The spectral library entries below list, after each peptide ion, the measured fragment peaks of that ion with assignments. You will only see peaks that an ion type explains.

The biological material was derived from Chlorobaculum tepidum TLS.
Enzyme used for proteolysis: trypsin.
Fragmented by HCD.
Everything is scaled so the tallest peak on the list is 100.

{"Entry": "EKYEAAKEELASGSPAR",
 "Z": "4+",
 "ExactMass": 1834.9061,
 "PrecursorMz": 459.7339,
 "mz": [343.209, 574.296, 487.263, 240.134, 430.241, 246.156, 556.285, 326.182, 674.316, 530.752, 469.253, 692.328, 539.757, 258.145, 403.198, 293.113, 500.268, 603.279, 421.208, 645.332, 627.323, 364.151, 259.092, 200.139, 206.619, 587.296, 215.624, 229.129, 532.241],
 "ab": [100, 76, 61, 42, 31, 31, 29, 22, 21, 15, 14, 12, 12, 12, 10, 10, 9, 9, 9, 9, 9, 8, 8, 8, 8, 7, 7, 7, 7],
 "assignment": ["y3", "y6", "y5", "b2-H2O", "y4", "y2", "y6-H2O", "y3-NH3", "b6-H2O", "b9-H2O++", "y5-H2O", "b6", "b9++", "b2", "b3-H2O", "int. YE", "int. KEEL", "b5-H2O", "b3", "y7", "y7-H2O", "int. YEA", "int. EE", "int. AK", "y4-H2O++", "b10-H2O++", "y4++", "y2-NH3", "b4-H2O"]}
Chance of being right: 0.99

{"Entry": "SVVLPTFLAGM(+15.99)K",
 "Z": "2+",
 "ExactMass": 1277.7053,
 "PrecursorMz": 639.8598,
 "mz": [880.460, 187.108, 286.177, 816.462, 249.124, 993.544, 440.734, 929.546, 185.165, 422.207, 1028.614, 1092.612, 358.209, 682.359, 351.171, 535.293, 618.363, 459.261, 783.407, 213.160, 221.129, 346.176, 530.298, 328.166, 497.279, 719.408, 199.108, 181.097, 471.293, 587.320, 399.262],
 "ab": [100, 99, 95, 92, 32, 22, 20, 19, 15, 14, 14, 14, 13, 12, 11, 11, 9, 8, 8, 7, 7, 6, 6, 6, 5, 4, 4, 4, 4, 4, 4],
 "assignment": ["y8", "b2", "b3", "y8-CH4SO", "int. TF", "y9", "y8++", "y9-CH4SO", "int. VL-CO", "y4", "y10-CH4SO", "y10", "y4-CH4SO", "y6", "y3", "y5", "y6-CH4SO", "int. LPTF", "y7", "int. VL", "int. TF-CO", "int. PTF", "int. PTFLA", "int. PTF-H2O", "y9++", "y7-CH4SO", "int. PT", "int. PT-H2O", "y5-CH4SO", "int. PTFLAG", "b4"]}
Chance of being right: 0.99

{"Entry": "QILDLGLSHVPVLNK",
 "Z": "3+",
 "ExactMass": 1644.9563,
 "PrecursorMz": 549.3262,
 "mz": [570.361, 197.128, 261.156, 214.155, 480.269, 588.858, 532.317, 374.240, 229.118, 822.472, 893.520, 646.373, 669.429, 529.803, 201.123, 447.263, 622.354, 543.323, 806.488, 244.129, 702.915, 310.212, 338.207, 286.140, 453.235, 242.150, 452.251, 1063.626, 224.139, 735.437, 324.167],
 "ab": [100, 54, 38, 38, 31, 27, 27, 24, 23, 23, 22, 21, 19, 17, 16, 14, 14, 13, 13, 12, 12, 11, 11, 11, 10, 10, 10, 9, 9, 9, 8],
 "assignment": ["y5", "int. VP", "y2", "a2", "b9-H2O++", "y11++", "y10++", "y3", "int. LD", "b8-H2O", "y8", "y12++", "y6", "b10-H2O++", "int. LS", "y8++", "b6-H2O", "precursor-H2O+++", "y7", "y2-NH3", "y13++", "int. PVL", "b3-NH3", "int. DLG", "b4-NH3", "b2", "b4-H2O", "y10", "b2-H2O", "b7-H2O", "int. SHV"]}
Chance of being right: 0.99

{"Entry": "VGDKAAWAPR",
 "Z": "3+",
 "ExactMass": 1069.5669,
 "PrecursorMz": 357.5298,
 "mz": [671.362, 600.325, 255.145, 529.288, 343.208, 272.172, 372.188, 329.162, 326.181, 244.129, 258.124],
 "ab": [100, 88, 67, 54, 54, 44, 27, 14, 12, 11, 9],
 "assignment": ["y6", "y5", "y2-NH3", "y4", "y3", "y2", "int. GDKA", "int. AAW", "y3-NH3", "a3", "int. AW"]}
Chance of being right: 0.99

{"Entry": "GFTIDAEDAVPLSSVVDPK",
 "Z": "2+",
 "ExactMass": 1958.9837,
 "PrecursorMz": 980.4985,
 "mz": [941.531, 244.165, 306.145, 288.134, 205.097, 484.278, 187.144, 215.139, 298.177, 731.392, 183.149, 316.114, 226.155, 458.262, 583.349, 330.165, 1040.599, 587.283, 359.193, 1111.631, 187.071, 211.144, 1355.713],
 "ab": [100, 99, 61, 58, 33, 27, 26, 21, 20, 19, 19, 18, 18, 17, 17, 15, 14, 14, 14, 14, 13, 12, 11],
 "assignment": ["y9", "y2", "b3", "b3-H2O", "b2", "int. PLSSV", "int. TI-CO", "int. TI", "int. PLS", "y7", "int. PL-CO", "int. DAE", "y2-H2O", "y4", "int. PLSSVV", "int. TID", "y10", "b6-H2O", "y3", "y11", "int. DA", "int. PL", "y13"]}
Chance of being right: 0.99

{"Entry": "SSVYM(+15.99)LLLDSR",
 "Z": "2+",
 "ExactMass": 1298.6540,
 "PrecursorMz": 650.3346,
 "mz": [262.151, 716.430, 962.533, 863.465, 603.349, 256.129, 1026.531, 490.260, 799.468, 311.106],
 "ab": [100, 52, 52, 38, 38, 36, 34, 34, 28, 27],
 "assignment": ["y2", "y6", "y8-CH4SO", "y7", "y5", "b3-H2O", "y8", "y4", "y7-CH4SO", "int. YM(+15.99)"]}
Chance of being right: 0.99